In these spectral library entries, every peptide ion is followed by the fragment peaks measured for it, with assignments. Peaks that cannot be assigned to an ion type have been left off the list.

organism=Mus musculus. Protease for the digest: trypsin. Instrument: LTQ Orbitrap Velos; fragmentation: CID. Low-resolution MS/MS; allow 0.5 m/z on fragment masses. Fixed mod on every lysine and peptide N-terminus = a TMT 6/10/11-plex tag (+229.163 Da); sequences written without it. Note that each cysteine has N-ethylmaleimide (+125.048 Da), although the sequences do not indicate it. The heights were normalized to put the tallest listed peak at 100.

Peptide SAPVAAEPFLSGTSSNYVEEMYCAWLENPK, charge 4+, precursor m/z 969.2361
mz:376.24 | I:14 | annotation:y1
mz:473.34 | I:71 | annotation:y2
mz:474.27 | I:25 | annotation:y2 isotope
mz:584.35 | I:17 | annotation:b4
mz:587.40 | I:32 | annotation:y3
mz:588.40 | I:13 | annotation:y3 isotope
mz:655.38 | I:11 | annotation:b5
mz:716.31 | I:41 | annotation:y4
mz:726.40 | I:17 | annotation:b6
mz:829.45 | I:24 | annotation:y5
mz:855.45 | I:100 | annotation:b7
mz:856.46 | I:55 | annotation:b7 isotope
mz:1004.64 | I:25 | annotation:b18++
mz:1015.51 | I:16 | annotation:y6
mz:1065.15 | I:18 | annotation:y14++
mz:1099.52 | I:11 | annotation:b9
mz:1122.19 | I:40 | annotation:y15++
mz:1133.62 | I:11 | annotation:b20++
mz:1165.70 | I:29 | annotation:y16++
mz:1209.23 | I:25 | annotation:y17++
mz:1212.64 | I:11 | annotation:b10
mz:1280.83 | I:17 | annotation:b22++
mz:1314.76 | I:12 | annotation:y8
mz:1331.76 | I:34 | annotation:y20++
mz:1510.39 | I:12 | annotation:y23++
Reliability: strong

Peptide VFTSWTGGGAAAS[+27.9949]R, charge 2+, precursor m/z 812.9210
mz:301.28 | I:19 | annotation:a1
mz:329.24 | I:35 | annotation:b1
mz:476.29 | I:18 | annotation:b2
mz:577.33 | I:21 | annotation:b3
mz:646.40 | I:14 | annotation:b4-H2O
mz:664.43 | I:26 | annotation:b4
mz:674.37 | I:23 | annotation:y8
mz:775.25 | I:26 | annotation:y9
mz:804.05 | I:83 | annotation:parent-H2O++
mz:850.52 | I:16 | annotation:b5
mz:951.46 | I:19 | annotation:b6
mz:961.37 | I:31 | annotation:y10
mz:1008.57 | I:11 | annotation:b7
mz:1048.43 | I:34 | annotation:y11
mz:1122.63 | I:13 | annotation:b9
mz:1149.41 | I:48 | annotation:y12
mz:1150.52 | I:17 | annotation:y12 isotope
mz:1193.64 | I:11 | annotation:b10
mz:1264.64 | I:16 | annotation:b11
mz:1296.52 | I:100 | annotation:y13
mz:1297.44 | I:17 | annotation:y13 isotope
mz:1335.74 | I:13 | annotation:b12
Reliability: strong